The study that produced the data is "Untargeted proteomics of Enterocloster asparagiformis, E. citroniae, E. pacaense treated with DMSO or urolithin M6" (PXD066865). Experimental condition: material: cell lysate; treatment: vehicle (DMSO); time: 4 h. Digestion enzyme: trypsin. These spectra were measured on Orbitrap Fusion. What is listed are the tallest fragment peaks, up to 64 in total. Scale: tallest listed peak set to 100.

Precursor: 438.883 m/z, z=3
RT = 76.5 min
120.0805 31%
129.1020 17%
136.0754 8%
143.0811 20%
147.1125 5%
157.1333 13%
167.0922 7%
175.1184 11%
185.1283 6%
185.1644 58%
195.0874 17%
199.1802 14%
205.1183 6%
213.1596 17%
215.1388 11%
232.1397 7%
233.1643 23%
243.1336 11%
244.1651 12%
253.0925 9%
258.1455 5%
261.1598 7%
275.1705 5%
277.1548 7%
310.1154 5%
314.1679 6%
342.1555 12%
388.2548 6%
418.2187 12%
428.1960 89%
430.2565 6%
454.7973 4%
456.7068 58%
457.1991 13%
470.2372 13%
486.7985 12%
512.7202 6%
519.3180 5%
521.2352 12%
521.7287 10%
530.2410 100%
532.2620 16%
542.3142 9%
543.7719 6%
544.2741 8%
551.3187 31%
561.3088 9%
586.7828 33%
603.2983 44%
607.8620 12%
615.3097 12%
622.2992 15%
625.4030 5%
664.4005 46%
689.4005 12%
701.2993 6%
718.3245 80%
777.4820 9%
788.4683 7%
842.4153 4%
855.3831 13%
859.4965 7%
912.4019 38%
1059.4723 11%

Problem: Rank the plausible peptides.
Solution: {"AAIFGHDANWGR": "very high"}

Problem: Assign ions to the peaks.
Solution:
imm F 120.0805
b2 143.0811
int(AI-CO) 157.1333
int(GH-CO) 167.0922
y1 175.1184
int(AI) 185.1283
int(GH) 195.0874
y2 232.1397
int(IF-CO) 233.1643
int(HD) 253.0925
int(IF) 261.1598
int(GHD) 310.1154
int(FGH) 342.1555
y3 418.2187
y7^2+ 428.1960
y8^2+ 456.7068
y9-H2O^2+ 521.2352
y9-NH3^2+ 521.7287
y9^2+ 530.2410
y4 532.2620
y10^2+ 586.7828
y5 603.2983
y11^2+ 622.2992
y6-NH3 701.2993
y6 718.3245
y7 855.3831
y8 912.4019
y9 1059.4723

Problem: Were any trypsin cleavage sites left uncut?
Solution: The peptide contains none.

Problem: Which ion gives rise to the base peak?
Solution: m/z 530.2410: y9^2+, the last 9 residues (FGHDANWGR), charge 2+.

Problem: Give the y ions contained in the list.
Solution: y1, y2, y3, y4, y5, y6, y7, y8, y9, y10 and y11.

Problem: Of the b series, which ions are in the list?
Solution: b2.